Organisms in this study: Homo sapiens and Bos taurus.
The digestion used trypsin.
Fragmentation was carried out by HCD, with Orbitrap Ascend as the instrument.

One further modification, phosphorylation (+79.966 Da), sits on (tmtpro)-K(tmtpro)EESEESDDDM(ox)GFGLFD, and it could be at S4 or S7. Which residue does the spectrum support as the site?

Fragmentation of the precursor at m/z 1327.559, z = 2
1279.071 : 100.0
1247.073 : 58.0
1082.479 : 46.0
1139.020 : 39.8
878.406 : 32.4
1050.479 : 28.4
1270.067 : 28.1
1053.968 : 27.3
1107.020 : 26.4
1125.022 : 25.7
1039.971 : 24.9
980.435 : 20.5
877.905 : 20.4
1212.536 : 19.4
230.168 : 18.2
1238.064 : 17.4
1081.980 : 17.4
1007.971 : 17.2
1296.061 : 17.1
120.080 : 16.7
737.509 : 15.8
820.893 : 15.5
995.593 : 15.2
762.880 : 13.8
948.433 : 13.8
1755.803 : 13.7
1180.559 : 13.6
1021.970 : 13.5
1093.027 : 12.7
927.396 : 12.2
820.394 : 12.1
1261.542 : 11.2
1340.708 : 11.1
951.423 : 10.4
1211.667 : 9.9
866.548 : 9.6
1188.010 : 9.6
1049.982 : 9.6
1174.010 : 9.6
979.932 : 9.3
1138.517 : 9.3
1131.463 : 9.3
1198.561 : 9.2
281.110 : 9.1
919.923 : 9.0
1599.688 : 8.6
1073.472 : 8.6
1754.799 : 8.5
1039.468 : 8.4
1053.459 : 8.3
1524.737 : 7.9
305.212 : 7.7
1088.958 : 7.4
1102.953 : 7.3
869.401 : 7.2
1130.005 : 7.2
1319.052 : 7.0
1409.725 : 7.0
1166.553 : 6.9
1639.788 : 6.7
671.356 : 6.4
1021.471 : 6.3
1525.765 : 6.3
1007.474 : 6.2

Judged by b5 at 1211.667 and b6 at 1340.708, the fit is to S7 and not to S4. The site turns out to be S7: (tmtpro)-K(tmtpro)EESEES(ph)DDDM(ox)GFGLFD.

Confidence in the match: 99%
Labelled peaks:
  281.11 y2 +FD
  737.51 b1 +(tmtpro)-K(tmtpro)
  866.55 b2 +E
  995.59 b3 +E
  1211.67 b5 +SE
  1340.71 b6 +E
  1409.73 b7-H3PO4
  1524.74 b8-H3PO4
  762.88 b8-H3PO4²⁺
  1639.79 b9-H3PO4
  820.39 b9-H3PO4²⁺
  1754.80 b10-H3PO4
  877.91 b10-H3PO4²⁺
  951.42 b11-H3PO4²⁺
  979.93 b12-H3PO4²⁺
  1053.46 b13-H3PO4²⁺
  1081.98 b14-H3PO4²⁺
  1138.52 b15-H3PO4²⁺
  1319.05 parent-NH3²⁺
  120.08 imm(F)
  305.21 tag ion
  820.89 b9-H3PO4²⁺ isotope
  878.41 b10-H3PO4²⁺ isotope
  980.44 b12-H3PO4²⁺ isotope
  1755.80 b10-H3PO4 isotope